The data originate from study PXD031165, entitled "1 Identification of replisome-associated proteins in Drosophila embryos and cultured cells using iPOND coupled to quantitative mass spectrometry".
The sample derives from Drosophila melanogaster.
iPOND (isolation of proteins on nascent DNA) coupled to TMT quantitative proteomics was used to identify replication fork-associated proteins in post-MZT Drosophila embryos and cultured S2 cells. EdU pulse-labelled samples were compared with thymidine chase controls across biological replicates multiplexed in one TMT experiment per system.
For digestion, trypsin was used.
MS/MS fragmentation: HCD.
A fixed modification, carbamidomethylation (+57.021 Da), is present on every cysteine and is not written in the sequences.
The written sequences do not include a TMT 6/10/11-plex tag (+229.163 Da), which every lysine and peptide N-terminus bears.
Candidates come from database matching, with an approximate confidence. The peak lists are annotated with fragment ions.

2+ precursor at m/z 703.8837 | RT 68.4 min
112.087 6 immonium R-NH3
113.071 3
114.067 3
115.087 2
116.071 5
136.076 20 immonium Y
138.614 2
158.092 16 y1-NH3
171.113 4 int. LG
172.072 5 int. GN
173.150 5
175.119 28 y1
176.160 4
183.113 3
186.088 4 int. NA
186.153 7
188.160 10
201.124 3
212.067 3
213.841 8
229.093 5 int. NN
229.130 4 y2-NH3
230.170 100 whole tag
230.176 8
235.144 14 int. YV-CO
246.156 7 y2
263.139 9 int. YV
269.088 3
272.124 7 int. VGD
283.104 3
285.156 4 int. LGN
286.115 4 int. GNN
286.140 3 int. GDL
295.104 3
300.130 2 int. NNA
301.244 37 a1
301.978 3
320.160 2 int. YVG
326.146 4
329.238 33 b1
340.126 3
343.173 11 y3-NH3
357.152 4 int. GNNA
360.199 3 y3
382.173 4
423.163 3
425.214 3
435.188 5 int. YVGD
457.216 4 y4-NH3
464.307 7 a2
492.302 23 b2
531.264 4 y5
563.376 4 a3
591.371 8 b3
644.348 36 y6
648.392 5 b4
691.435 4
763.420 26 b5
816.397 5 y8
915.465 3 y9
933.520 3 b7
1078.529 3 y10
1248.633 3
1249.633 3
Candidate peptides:
1. VYVGDLGNNAR (prob. 99%)
PTMs: only the fixed ones; Mass error: +0.8 ppm; Backbone bonds with an ion: 10 of 10; Organism: Drosophila melanogaster; Precursor neutral mass: 1405.753 Da